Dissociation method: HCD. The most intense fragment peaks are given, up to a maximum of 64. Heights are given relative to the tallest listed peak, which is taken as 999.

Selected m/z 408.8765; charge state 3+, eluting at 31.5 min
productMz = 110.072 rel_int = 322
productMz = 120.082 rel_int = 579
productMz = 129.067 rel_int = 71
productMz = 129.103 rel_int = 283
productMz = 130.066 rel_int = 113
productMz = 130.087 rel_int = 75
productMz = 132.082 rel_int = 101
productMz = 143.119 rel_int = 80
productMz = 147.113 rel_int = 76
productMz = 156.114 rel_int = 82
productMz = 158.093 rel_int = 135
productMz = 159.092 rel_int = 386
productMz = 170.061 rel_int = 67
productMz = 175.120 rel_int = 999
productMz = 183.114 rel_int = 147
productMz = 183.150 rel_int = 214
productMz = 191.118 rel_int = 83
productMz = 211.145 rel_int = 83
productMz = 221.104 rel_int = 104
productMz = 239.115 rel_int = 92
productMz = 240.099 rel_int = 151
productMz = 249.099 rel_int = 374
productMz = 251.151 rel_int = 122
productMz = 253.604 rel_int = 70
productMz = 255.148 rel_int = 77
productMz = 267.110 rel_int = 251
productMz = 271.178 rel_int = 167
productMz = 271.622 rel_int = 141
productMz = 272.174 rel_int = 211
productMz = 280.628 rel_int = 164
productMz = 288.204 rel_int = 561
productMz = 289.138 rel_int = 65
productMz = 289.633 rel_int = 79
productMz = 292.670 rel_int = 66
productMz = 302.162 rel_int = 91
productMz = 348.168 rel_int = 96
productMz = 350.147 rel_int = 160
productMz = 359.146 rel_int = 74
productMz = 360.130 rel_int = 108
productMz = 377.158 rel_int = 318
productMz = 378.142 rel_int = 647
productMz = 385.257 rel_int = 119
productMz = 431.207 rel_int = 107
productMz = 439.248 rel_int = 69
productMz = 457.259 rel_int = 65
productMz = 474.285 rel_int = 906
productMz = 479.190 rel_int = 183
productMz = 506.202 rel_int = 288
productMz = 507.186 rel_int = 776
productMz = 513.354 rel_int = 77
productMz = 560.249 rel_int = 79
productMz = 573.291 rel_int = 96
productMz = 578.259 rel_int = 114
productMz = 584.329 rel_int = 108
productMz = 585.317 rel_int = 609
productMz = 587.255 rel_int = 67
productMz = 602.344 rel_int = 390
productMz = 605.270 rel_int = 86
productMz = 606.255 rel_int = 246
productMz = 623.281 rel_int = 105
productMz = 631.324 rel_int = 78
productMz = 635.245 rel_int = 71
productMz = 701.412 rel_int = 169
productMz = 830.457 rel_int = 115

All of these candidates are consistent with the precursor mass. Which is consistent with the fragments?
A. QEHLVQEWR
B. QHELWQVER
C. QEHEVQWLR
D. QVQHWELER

Option C. The counts of b and y ions that match are 2 for A, 2 for B, 7 for C and 1 for D.

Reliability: 99%
Interpreted peaks:
imm H	110.07
y1-NH3	158.09
imm W	159.09
y1	175.12
EH-CO internal	239.12
b2-H2O	240.10
EH-H2O internal	249.10
b4-H2O²⁺	253.60
EH internal	267.11
y2-NH3	271.18
y2	288.20
b3-H2O	377.16
b3-NH3	378.14
y3-NH3	457.26
y3	474.29
b4-H2O	506.20
b4-NH3	507.19
y4-H2O	584.33
y4-NH3	585.32
y4	602.34
b5-H2O	605.27
b5-NH3	606.26
b5	623.28
y5	701.41
y6	830.46